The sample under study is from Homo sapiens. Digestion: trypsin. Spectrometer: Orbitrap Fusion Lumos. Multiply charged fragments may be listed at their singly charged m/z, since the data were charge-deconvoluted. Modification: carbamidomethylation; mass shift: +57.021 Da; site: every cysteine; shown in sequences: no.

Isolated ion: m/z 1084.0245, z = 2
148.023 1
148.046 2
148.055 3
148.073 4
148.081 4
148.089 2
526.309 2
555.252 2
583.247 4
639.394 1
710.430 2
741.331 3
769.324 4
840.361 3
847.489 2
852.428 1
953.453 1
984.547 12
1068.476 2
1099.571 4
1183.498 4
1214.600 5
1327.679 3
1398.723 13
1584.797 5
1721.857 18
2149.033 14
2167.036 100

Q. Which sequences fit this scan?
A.
#1 SGVSDHWALDDHHALHLTR [0.99]

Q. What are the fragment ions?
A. {"precursor": 2167.04, "y14": 1721.86, "y12": 1398.72, "y8": 984.55, "y13": 1584.80, "y10": 1214.60, "b11": 1183.50, "y9": 1099.57, "b7": 769.32, "b6": 583.25, "a7": 741.33, "b8": 840.36, "y11": 1327.68, "a6": 555.25, "y6": 710.43, "y4": 526.31, "b10": 1068.48, "y7": 847.49, "y5": 639.39, "y14-H2O²⁺": 852.43, "b9": 953.45}

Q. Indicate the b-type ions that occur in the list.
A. b6, b7, b8, b9, b10 and b11.

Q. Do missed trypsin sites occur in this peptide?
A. No site was missed.

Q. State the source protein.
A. Methylcrotonoyl-CoA carboxylase beta chain, mitochondrial (MCCC2, Q9HCC0), residues 270 to 288.